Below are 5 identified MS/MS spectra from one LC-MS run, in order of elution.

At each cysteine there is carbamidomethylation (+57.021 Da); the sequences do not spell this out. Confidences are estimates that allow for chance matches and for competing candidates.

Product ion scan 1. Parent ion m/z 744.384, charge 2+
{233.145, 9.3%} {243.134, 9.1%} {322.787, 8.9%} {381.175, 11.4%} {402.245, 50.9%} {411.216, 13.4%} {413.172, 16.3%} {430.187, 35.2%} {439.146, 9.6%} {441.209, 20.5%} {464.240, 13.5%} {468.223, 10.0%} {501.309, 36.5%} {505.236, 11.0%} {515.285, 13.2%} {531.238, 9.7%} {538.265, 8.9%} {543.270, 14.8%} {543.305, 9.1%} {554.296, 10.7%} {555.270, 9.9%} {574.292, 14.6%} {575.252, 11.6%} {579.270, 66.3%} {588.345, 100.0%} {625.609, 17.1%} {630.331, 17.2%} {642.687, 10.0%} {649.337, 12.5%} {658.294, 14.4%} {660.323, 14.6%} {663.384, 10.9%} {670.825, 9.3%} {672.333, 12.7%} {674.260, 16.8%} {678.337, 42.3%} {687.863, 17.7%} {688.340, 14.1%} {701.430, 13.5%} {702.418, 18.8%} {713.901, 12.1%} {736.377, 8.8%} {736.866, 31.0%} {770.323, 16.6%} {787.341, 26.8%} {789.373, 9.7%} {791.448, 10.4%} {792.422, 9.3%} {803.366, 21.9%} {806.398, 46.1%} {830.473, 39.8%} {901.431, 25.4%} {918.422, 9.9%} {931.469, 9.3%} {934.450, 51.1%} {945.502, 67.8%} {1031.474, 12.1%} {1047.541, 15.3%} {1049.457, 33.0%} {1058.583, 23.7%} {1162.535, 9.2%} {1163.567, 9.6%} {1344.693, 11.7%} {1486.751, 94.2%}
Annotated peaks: 402.245 = y4 | 501.309 = y5 +V | 588.345 = y6 +S | 701.430 = y7 +L | 830.473 = y8 +E | 945.502 = y9 +D | 1058.583 = y10 +L | 630.331 = y12²⁺ +SN | 430.187 = b4 | 543.270 = b5 +L | 658.294 = b6 +D | 787.341 = b7 +E | 464.240 = y9-H2O²⁺ | 413.172 = b4-NH3 | 770.323 = b7-NH3
Top hit: IDSNLDELSVGLGR
P(correct): 99%
Monoisotopic mass: 1486.7627 Da
Observed mass: 1486.753 Da
Stretches of unproven order: I1-D2, S3-N4, G11-R14

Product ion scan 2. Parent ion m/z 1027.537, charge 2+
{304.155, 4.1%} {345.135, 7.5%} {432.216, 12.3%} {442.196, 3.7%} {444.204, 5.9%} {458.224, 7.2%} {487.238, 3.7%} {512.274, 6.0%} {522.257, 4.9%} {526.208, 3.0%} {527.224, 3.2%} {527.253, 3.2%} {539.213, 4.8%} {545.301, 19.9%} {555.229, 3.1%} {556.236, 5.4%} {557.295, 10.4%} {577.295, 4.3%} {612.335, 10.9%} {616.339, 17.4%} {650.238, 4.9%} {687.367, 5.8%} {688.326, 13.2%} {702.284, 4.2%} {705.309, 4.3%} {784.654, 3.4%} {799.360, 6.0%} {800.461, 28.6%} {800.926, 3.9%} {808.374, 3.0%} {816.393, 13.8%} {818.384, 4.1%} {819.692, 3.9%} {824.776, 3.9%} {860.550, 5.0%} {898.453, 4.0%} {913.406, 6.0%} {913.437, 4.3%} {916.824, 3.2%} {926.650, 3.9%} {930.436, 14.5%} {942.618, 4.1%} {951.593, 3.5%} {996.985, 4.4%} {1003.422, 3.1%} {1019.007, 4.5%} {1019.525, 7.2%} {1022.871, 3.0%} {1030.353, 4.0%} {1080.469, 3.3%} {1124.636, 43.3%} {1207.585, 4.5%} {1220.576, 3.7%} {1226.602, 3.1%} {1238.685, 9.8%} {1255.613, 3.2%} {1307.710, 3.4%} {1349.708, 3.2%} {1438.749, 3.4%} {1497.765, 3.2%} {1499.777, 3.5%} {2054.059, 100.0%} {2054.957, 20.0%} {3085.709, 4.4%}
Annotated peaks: 432.216 = y3 +QER | 545.301 = y4 +L | 616.339 = y5 +A | 687.367 = y6 +A | 800.461 = y7 +L | 1124.636 = y10 +PQV | 1238.685 = y11 +N | 1497.765 = y13 +MQ | 458.224 = b4 | 557.295 = b5 +V | 688.326 = b6 +M | 816.393 = b7 +Q | 930.436 = b8 +N | 1438.749 = b13 | 799.360 = b7-NH3 | 913.406 = b8-NH3 | 1349.708 = b12-H2O | 1019.007 = precursor-NH3²⁺ | 2054.059 = precursor | 444.204 = int(TDQV)
Top hit: LTDQVMQNPQVLAALQER
P(correct): 99%
Monoisotopic mass: 2053.0626 Da
Observed mass: 2053.059 Da
Stretches of unproven order: L1-Q4, P9-V11, Q16-R18

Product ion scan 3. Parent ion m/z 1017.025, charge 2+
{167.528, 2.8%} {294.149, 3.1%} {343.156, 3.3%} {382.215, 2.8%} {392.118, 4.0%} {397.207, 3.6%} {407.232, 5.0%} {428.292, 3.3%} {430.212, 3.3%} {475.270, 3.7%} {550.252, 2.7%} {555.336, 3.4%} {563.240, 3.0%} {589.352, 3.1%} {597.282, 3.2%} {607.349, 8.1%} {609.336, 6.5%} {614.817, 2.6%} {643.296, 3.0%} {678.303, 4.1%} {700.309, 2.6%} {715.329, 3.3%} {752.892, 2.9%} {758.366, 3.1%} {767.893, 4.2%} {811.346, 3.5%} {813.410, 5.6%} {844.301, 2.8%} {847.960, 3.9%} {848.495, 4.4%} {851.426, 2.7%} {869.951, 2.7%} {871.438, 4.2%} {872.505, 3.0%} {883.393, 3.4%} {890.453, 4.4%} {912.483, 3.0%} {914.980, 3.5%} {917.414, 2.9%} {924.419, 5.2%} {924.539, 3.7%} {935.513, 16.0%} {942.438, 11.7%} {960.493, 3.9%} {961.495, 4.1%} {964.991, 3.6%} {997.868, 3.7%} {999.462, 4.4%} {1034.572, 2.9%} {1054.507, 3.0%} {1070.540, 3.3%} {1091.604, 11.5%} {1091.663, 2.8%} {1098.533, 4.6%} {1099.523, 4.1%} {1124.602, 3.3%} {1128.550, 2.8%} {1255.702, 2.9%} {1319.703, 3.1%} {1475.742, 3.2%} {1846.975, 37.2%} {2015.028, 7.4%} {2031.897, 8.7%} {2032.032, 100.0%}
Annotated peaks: 294.149 = y2 +M[Oxidation]K | 407.232 = y3 +L | 607.349 = y5 +TV | 848.495 = y8 +GAL | 935.513 = y9 +S | 1034.572 = y10 +V | 1091.604 = y11 +G | 1319.703 = y13 +DL | 1846.975 = y18 | 397.207 = b4 | 942.438 = b9 | 999.462 = b10 +G | 1098.533 = b11 +V | 914.980 = y18-H2O²⁺ | 811.346 = b8-H2O | 924.419 = b9-H2O | 1070.540 = a11
Top hit: GEPISTEDLGVSGALTVLM[Oxidation]K
P(correct): 99%
Monoisotopic mass: 2032.0398 Da
Observed mass: 2032.035 Da
Stretches of unproven order: G1-E2, P3-I4, S5-E7, D8-L9, G13-L15, T16-V17, M19-K20

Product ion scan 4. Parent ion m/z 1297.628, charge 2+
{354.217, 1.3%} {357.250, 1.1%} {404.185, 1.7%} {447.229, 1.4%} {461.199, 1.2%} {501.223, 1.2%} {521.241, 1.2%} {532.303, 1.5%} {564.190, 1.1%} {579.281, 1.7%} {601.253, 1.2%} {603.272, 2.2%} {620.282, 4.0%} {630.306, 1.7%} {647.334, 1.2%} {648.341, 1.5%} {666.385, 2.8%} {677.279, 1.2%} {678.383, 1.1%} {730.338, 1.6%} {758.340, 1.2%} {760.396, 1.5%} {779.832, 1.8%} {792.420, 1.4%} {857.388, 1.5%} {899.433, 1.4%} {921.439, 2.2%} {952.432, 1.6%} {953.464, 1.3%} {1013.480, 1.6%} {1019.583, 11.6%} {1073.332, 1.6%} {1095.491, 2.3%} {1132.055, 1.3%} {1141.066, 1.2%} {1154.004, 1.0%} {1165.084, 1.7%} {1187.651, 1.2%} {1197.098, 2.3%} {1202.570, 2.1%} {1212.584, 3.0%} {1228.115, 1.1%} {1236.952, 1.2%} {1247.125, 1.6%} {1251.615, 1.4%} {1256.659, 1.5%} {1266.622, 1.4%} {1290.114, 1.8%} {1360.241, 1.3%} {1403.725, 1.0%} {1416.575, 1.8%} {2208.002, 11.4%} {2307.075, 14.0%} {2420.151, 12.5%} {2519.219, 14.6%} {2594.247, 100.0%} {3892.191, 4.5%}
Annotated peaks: 952.432 = y9 | 678.383 = b7 | 1019.583 = b10 +LEV | 2208.002 = b20 | 2307.075 = b21 +V | 2420.151 = b22 +I | 2519.219 = b23 +V | 1095.491 = b20-H2O²⁺ | 2594.247 = precursor
Top hit: KGPAPLNLEVPSYEFTSDDM[Oxidation]VIVG
P(correct): 90%
Monoisotopic mass: 2593.2622 Da
Observed mass: 2593.241 Da
Stretches of unproven order: K1-N7, L8-V10, P11-F15, T16-M20

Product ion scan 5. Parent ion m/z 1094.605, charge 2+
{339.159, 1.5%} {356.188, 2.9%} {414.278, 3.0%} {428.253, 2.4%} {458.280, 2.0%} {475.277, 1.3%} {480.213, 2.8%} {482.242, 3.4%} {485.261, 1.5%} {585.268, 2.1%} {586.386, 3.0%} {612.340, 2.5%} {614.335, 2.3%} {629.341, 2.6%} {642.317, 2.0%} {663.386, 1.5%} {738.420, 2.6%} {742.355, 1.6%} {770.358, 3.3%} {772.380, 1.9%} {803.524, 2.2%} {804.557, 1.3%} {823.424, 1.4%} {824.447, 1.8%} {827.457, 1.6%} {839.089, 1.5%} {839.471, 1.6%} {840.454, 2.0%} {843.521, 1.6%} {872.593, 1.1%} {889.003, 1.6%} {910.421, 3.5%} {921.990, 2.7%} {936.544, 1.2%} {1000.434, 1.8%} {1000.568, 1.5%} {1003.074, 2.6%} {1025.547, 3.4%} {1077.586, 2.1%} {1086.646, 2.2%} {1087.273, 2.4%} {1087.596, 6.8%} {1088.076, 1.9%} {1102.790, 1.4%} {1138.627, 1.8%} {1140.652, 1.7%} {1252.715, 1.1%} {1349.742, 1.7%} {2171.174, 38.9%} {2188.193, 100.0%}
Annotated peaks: 612.340 = y5 | 839.471 = y7 +LN | 1025.547 = y9 +AD | 1138.627 = y10 +L | 356.188 = b4 | 840.454 = b9 | 1349.742 = b14 | 482.242 = b6-H2O | 823.424 = b9-NH3 | 2188.193 = precursor
Top hit: QGGLGSINIPLLADLNHQISK
P(correct): 90%
Monoisotopic mass: 2187.2012 Da
Observed mass: 2187.195 Da
Stretches of unproven order: Q1-L4, G5-I9, P10-L11, A13-D14, L15-N16, H17-K21

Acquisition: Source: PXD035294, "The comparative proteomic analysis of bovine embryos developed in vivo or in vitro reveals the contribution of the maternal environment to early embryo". The material is from Bos taurus. The sample: material: pool of 4 embryos; time: 8-12 cell stage. Proteolytic enzyme: trypsin. The peptides were measured on timsTOF.